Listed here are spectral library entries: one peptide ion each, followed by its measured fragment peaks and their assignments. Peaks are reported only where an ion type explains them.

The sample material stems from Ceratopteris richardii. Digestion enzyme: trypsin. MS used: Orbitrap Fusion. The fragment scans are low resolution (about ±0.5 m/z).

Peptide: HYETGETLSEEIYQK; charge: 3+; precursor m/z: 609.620
430.23 10 b3
438.28 43 y3
449.07 10 y7++
457.41 41 b8-H2O++
466.37 24 b8++
500.93 17 b9-H2O++
505.58 12 y8++
509.72 43 b9++
551.35 21 y4
638.97 20 b11++
680.37 16 y5
695.70 100 b12++
717.39 25 b6
718.34 8 b6 isotope
777.11 50 b13++
809.26 22 y6
818.23 14 b7
840.95 50 b14++
896.37 44 y7
897.50 25 y7 isotope
931.40 13 b8
932.31 9 b8 isotope
1018.55 27 b9
Estimated confidence: 99%

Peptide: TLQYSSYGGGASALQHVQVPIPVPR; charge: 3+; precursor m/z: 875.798
506.19 9 b4
678.43 34 y6
679.43 11 y6 isotope
727.56 14 y13++
771.05 16 y14++
804.52 90 y23+++
806.41 11 y15++
835.05 20 y16++
863.82 43 y17++
892.28 74 y18++
973.63 61 y19++
986.57 10 y9-H2O or a10
1017.18 46 y20++
1060.77 100 y21++
1085.63 11 b11
1142.36 83 y22++
1177.87 10 b23++
1206.28 57 y23++
Estimated confidence: 99%